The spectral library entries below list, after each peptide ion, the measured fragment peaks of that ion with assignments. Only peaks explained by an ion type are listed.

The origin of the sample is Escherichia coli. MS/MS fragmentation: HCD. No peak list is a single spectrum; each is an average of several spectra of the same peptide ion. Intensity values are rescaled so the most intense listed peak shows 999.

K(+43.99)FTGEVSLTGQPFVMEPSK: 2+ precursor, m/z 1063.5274
934.474:999 = y(8)+
1420.719:698 = y(13)+
331.199:629 = y(3)+
1220.603:587 = y(11)+
215.140:484 = internal LT
1119.556:429 = y(10)+
591.283:410 = y(5)+
302.151:317 = b(2)-H2O+
403.198:264 = b(3)-H2O+
1333.685:187 = y(12)+
147.113:180 = y(1)+
460.243:160 = y(4)+
442.228:158 = y(4)-H2O+
690.356:132 = y(6)+
288.117:131 = internal TGE
589.268:126 = b(5)-H2O+
226.119:117 = internal QP
1806.915:117 = y(17)+
245.130:111 = internal PF
187.073:104 = internal GE
688.337:102 = b(6)-H2O+
751.401:87 = y(14)-H2O++
159.077:83 = internal TG
430.211:77 = internal GQPF
387.191:75 = internal TGEV
185.093:71 = internal PS
Assignment confidence: very strong, 99%